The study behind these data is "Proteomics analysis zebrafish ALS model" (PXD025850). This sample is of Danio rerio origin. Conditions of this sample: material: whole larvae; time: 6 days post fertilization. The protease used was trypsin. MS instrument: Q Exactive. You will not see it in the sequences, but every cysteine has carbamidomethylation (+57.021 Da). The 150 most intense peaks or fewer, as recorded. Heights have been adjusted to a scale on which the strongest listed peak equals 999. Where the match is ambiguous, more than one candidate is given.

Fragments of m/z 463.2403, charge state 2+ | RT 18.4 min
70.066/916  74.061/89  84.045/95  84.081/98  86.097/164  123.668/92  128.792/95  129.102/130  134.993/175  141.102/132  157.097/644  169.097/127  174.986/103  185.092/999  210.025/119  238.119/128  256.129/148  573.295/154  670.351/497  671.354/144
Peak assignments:
m/z 70.066: imm. P
m/z 84.045: imm. Q-NH3
m/z 84.081: imm. K-NH3
m/z 129.102: y1-H2O
m/z 141.102: int. PA-CO
m/z 157.097: a2
m/z 169.097: int. PA
m/z 185.092: b2
m/z 238.119: b3-H2O
m/z 256.129: b3
m/z 573.295: y5
m/z 670.351: y6
m/z 671.354: y6 13C
Peptide call: SPAPPQSNK (confidence 90%)
PTMs: none
Elemental formula: C39H64N12O14
Precursor mass error: -0.5 ppm
Intensity explained: 83%
Bonds covered: 3 of 8
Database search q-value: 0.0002
Protein match: Myomesin-2 isoform X1 (myom2b, A0AC58H3X5)
Position in protein: 1440-1448
Order taken from the database: S1-P2, P5-K9